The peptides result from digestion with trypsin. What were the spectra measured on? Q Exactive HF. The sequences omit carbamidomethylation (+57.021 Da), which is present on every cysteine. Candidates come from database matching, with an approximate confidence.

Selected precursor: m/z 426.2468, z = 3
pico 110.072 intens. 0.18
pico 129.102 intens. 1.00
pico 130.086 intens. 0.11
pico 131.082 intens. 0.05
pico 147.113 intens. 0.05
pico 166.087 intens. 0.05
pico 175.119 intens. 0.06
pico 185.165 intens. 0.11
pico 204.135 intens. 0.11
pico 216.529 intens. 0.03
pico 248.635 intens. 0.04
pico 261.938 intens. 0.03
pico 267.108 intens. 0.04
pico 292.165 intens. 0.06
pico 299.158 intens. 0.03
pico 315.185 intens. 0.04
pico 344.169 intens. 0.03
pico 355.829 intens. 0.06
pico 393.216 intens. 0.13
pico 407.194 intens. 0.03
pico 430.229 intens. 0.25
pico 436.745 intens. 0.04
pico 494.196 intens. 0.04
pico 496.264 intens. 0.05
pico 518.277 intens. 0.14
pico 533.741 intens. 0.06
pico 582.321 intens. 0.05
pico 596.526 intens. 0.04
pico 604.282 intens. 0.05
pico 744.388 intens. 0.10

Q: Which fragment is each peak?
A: y1 147.11; y2 204.14; y4 430.23; y6++ 315.19; y7 744.39; y8++ 436.75; y9++ 518.28; y10++ 582.32; y1-H2O 129.10; y1-NH3 130.09; YKD internal 407.19

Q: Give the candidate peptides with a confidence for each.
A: LKYKDAKPEGK
Assignment confidence: confident, 99%